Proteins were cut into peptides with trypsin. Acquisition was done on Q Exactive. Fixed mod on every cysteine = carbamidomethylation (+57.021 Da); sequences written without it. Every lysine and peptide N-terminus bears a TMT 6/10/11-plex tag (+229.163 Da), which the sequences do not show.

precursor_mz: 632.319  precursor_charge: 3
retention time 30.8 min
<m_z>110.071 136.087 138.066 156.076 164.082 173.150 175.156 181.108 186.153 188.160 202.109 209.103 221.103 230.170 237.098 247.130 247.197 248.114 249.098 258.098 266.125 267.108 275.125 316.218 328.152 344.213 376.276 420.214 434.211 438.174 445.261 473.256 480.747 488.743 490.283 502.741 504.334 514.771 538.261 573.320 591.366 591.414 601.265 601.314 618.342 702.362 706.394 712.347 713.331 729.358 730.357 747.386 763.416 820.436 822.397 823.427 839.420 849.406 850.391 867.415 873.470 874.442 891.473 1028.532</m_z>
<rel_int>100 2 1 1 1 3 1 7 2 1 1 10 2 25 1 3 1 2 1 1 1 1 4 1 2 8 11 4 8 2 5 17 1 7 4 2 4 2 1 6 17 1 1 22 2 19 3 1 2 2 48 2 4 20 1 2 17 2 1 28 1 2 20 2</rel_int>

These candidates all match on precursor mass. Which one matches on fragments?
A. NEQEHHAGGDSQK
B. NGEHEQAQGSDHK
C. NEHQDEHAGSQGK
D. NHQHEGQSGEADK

Option A. Matched b and y ions by option: 17 for A, 2 for B, 3 for C and 2 for D.

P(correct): 99%
Labelled peaks:
- immonium H, 110.071
- int(HA-CO), 181.108
- int(HA), 209.103
- tag ion, 230.170
- int(HH-CO), 247.130
- int(EH-H2O), 249.098
- int(HAG), 266.125
- int(EH), 267.108
- int(HH), 275.125
- a1, 316.218
- b1, 344.213
- y1, 376.276
- b5^2+, 434.211
- a2, 445.261
- b2, 473.256
- b6^2+, 502.741
- y2, 504.334
- y8^2+, 514.771
- b7^2+, 538.261
- a3, 573.320
- y3, 591.366
- b3, 601.314
- a4, 702.362
- y4, 706.394
- b4-H2O, 712.347
- b4-NH3, 713.331
- b4, 730.357
- y5, 763.416
- y6, 820.436
- a5, 839.420
- b5-H2O, 849.406
- b5-NH3, 850.391
- b5, 867.415
- y7-H2O, 873.470
- y7-NH3, 874.442
- y7, 891.473
- y8, 1028.532